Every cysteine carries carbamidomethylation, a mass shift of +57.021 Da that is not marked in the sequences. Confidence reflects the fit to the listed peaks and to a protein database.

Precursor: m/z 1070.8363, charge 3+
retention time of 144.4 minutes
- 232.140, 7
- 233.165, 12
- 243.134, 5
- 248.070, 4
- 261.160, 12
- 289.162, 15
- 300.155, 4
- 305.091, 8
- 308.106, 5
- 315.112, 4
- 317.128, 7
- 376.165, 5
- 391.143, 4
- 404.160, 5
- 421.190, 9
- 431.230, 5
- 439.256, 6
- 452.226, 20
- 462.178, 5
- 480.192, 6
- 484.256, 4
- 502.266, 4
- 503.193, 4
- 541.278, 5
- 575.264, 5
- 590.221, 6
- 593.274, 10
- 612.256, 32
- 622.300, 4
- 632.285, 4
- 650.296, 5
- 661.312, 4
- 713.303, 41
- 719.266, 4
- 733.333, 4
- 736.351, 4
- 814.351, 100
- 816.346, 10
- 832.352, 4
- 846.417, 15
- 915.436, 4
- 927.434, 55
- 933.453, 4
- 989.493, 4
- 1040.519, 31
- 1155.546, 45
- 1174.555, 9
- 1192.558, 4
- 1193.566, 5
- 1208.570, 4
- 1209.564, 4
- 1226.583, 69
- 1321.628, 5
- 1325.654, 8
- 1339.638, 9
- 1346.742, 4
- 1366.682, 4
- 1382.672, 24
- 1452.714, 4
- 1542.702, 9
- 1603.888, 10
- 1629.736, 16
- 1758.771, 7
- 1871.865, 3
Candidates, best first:
- IFCTAGPVSSATFLESCGVADLITTCYGGR (confident)
Calculated mass: 3209.4832 Da; Precursor mass error: +1.2 ppm; Explained intensity: 87%; Cleavages seen: 23 of 29; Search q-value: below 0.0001; Observed mass: 3209.487 Da; Residues whose order the peaks leave open: I1-F2, T4-A5, P7-V8, S10-T12, G29-R30
Marked peaks: 814.351 (y7+), 1226.583 (y11+), 927.434 (y8+), 1155.546 (y10+), 713.303 (y6+), 612.256 (y5+), 1040.519 (y9+), 1382.672 (y13+), 452.226 (y4+), 1629.736 (y15+), 289.162 (y3+), 846.417 (b8+), 233.165 (a2+), 261.160 (b2+), 593.274 (b5+), 421.190 (b3+), 1339.638 (b13+), 1542.702 (y14+), 1174.555 (b12-H2O+), 1325.654 (y12+), 305.091 (int. SCG), 317.128 (int. CGV), 1758.771 (y16+), 232.140 (y2+), 480.192 (int. FCTA), 650.296 (b6+), 1321.628 (b13-H2O+), 575.264 (b5-H2O+), 308.106 (int. FC), 243.134 (int. LE), 404.160 (int. SCGV), 1193.566 (b12+ isotope), 1192.558 (b12+), 1452.714 (b14+), 1209.564 (y11-NH3+), 933.453 (b9+), 300.155 (int. ADL), 915.436 (b9-H2O+), 248.070 (int. SC), 622.300 (a6+), 1208.570 (y11-H2O+), 632.285 (b6-H2O+), 1871.865 (y17+)

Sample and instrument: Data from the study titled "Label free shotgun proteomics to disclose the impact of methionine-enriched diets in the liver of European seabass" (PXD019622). Sample from Dicentrarchus labrax. The sample: material: liver; time: 85 days of feeding. Cleaved with trypsin. Acquisition instrument: Q Exactive.